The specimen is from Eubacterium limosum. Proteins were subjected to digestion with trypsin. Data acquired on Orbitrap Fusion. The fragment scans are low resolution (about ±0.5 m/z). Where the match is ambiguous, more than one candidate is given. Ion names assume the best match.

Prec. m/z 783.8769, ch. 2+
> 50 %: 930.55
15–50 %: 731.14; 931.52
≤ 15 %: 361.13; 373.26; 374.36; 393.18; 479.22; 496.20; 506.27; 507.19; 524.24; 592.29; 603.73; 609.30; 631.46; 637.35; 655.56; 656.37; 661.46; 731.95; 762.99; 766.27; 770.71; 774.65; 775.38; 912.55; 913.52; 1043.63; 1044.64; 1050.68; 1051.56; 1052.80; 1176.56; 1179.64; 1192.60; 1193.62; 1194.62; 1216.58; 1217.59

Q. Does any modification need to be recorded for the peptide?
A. No.

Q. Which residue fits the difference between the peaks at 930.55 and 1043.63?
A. Subtraction gives 113.08, which matches the residue mass of leucine or isoleucine (L/I) (113.08).

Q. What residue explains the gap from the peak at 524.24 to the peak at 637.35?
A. The residue matching the gap of 113.11 is leucine or isoleucine (L/I), residue mass 113.08.

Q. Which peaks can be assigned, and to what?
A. 631.46 is y5; 930.55 is y8 +PSD; 1043.63 is y9 +I; 661.46 is y11 2+ +DY; 361.13 is b3 +MND; 524.24 is b4 +Y; 637.35 is b5 +I; 1179.64 is b10; 912.55 is y8-H2O; 506.27 is b4-H2O; 496.20 is a4; 609.30 is a5; 774.65 is precursor-H2O 2+; 931.52 is y8 13C; 1044.64 is y9 13C

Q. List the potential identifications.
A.
1. MNDYIPSDKDLQK	0.99

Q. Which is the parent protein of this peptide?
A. tryptophan synthase (PTZ04_05210, A0ABT5UL52), residues 434 to 446 (other genes whose proteins hold it: 1).

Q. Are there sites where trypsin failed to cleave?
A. The number of missed sites is 1: after K9.